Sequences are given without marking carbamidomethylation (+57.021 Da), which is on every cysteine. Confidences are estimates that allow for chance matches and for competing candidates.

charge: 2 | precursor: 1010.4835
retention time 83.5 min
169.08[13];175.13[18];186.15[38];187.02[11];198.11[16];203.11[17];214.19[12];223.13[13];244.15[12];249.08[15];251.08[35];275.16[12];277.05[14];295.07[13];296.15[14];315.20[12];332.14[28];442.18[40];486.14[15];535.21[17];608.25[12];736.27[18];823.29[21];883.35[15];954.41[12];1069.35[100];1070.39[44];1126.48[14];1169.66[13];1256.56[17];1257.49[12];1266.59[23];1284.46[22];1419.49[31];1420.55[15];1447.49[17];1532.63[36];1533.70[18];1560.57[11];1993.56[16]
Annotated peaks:
| m/z | ion |
|---|---|
| 275.16 | y2 |
| 332.14 | y3 |
| 823.29 | y7 |
| 883.35 | b7 |
| 954.41 | b8 |
| 1069.35 | b9 |
| 535.21 | b9++ |
| 1126.48 | b10 |
| 1447.49 | b13 |
| 1560.57 | b14 |
| 315.20 | y3-NH3 |
| 442.18 | y4-H2O |
| 251.08 | a2 |
| 1419.49 | a13 |
| 1532.63 | a14 |
| 736.27 | b6 or y6 |
| 1266.59 | y12-H2O or b12-H2O |
| 1284.46 | b12 or y12 |
| 1070.39 | b9 isotope |
Shortlist:
1. FMGRDEFADGASYLQGKK: very strong, 99%
Molecular formula: C89H134N24O28S; Theoretical neutral mass: 2018.9520 Da; Precursor error: +0.2 ppm

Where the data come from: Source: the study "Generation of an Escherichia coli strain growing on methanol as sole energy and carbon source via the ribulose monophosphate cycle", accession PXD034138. Derived from Escherichia coli. Recorded for this sample: material: cells. The digest was prepared with trypsin. The peptides were measured on Orbitrap Fusion Lumos. MS2 resolution: low (0.5 m/z tolerance).